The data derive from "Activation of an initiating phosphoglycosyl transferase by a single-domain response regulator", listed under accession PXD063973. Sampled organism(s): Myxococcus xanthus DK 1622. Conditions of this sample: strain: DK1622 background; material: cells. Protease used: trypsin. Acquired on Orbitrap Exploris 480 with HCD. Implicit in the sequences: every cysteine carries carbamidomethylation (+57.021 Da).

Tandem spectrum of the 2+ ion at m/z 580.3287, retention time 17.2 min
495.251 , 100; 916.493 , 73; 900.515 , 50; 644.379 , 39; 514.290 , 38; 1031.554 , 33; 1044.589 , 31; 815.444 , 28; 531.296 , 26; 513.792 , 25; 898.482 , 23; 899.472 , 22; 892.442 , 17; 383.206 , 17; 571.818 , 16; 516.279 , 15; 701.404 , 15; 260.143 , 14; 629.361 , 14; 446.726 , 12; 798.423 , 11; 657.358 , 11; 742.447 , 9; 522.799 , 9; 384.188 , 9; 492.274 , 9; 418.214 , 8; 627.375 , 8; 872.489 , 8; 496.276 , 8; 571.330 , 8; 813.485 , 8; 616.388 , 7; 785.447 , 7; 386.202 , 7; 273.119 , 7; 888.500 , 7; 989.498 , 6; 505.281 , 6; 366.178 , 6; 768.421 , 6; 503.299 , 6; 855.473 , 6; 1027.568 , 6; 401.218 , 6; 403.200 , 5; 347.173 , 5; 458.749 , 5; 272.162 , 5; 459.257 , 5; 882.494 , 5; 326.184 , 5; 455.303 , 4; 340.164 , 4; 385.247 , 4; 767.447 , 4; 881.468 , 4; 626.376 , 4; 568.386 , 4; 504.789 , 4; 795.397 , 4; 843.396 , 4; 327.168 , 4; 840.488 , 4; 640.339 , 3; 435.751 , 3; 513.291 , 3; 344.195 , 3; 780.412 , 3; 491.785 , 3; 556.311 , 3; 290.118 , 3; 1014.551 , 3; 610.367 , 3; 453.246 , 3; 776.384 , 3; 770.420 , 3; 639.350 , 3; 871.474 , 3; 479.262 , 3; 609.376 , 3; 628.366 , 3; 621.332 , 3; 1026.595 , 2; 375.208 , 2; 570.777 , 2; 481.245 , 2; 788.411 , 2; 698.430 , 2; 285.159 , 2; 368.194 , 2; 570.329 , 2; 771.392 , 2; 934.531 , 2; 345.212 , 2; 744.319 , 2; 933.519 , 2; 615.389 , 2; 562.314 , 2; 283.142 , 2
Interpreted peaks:
260.143 b2
272.162 int. SAL
273.119 int. GNT
290.118 int. MSA
326.184 int. NTK-H2O
344.195 int. NTK
345.212 y3
347.173 b3
385.247 int. SALL
386.202 int. LGNT
401.218 int. GNTK
403.200 int. MSAL
418.214 b4
458.749 b9++
459.257 y4
503.299 a5
513.291 b5-H2O
513.792 b10-H2O++
514.290 b10-NH3++
516.279 y5
522.799 b10++
531.296 b5
571.330 p-H2O++
571.818 p-NH3++
616.388 a6
626.376 b6-H2O
629.361 y6
644.379 b6
701.404 b7
742.447 y7
798.423 b8-NH3
813.485 y8
815.444 b8
888.500 a9
898.482 b9-H2O
899.472 b9-NH3
900.515 y9
916.493 b9
1027.568 b10-NH3
1031.554 y10
1044.589 b10
Rank 1: KMSALLGNTKP
Reliability: firm, 99%
Modified residues: none
Theoretical neutral mass: 1158.6431 Da
Precursor error: -0.2 ppm
Matched intensity: 63%
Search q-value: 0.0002
Source protein: Uncharacterized protein (MXAN_2454, Q1D9J9)
Organism: Myxococcus xanthus
Neutral mass: 1158.643 Da
Cleavage: one end was not made by the enzyme